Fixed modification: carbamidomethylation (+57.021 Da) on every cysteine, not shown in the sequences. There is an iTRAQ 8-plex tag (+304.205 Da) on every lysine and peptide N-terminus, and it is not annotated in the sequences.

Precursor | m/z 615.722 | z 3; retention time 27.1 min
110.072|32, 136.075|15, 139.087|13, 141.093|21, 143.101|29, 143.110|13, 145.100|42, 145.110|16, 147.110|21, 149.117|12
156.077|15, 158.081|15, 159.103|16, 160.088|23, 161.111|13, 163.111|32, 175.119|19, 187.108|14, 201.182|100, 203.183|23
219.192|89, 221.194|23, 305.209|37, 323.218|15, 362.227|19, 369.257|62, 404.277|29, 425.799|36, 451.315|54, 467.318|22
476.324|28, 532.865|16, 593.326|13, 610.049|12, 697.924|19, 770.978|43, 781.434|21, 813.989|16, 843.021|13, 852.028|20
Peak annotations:
intact tag 305.21
b1++ 369.26
b2++ 425.80
y1 451.32
b3-H2O++ 467.32
b3++ 476.32
b4++ 532.87
precursor-NH3+++ 610.05
b7++ 697.92
y4 781.43
Matches:
1. KITITNDK | 95%
Chemical formula: C61[13C]21H145N20[15N]3O23
Calculated monoisotopic mass: 1844.1499 Da
Share of listed intensity explained: 29%
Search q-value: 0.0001
Precursor neutral mass: 1844.144 Da

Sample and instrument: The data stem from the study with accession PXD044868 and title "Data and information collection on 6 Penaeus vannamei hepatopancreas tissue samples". Taxon: Penaeus vannamei. Experimental condition: material: hepatopancreas; treatment: white spot syndrome virus infection; time: 12 h post infection. Proteins were proteolysed with trypsin. Spectra from Q Exactive HF.